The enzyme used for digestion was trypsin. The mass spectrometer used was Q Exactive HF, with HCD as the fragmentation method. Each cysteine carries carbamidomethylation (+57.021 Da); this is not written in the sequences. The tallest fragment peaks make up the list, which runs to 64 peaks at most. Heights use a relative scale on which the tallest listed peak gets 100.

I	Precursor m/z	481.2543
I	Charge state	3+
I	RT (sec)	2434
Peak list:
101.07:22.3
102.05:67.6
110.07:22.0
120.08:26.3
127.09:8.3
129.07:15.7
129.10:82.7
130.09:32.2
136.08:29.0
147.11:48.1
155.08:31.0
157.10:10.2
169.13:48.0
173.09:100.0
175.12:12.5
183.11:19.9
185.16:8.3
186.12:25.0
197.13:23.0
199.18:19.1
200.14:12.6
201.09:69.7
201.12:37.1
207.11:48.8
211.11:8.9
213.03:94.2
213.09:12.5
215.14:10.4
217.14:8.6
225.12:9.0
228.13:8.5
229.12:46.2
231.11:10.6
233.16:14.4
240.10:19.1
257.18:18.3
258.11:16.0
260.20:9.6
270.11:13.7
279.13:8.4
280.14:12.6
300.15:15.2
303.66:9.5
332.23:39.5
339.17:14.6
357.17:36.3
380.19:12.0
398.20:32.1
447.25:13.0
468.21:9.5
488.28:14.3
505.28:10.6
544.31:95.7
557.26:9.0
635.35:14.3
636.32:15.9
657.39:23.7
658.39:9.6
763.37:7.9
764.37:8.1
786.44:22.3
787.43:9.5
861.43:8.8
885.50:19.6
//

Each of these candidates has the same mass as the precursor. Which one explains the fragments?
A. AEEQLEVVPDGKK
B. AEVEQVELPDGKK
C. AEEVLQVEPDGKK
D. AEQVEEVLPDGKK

Best fit: B

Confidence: 0.99
Identified fragments:
immonium Q	101.07
immonium E	102.05
y1-18	129.10
y1-17	130.09
y1	147.11
a2	173.09
b2	201.09
internal PDG	270.11
b3	300.15
y3	332.23
internal VEQ-18	339.17
internal VEQ	357.17
internal PDGK	398.20
y4	447.25
y5	544.31
b5	557.26
y6	657.39
y7	786.44
y8	885.50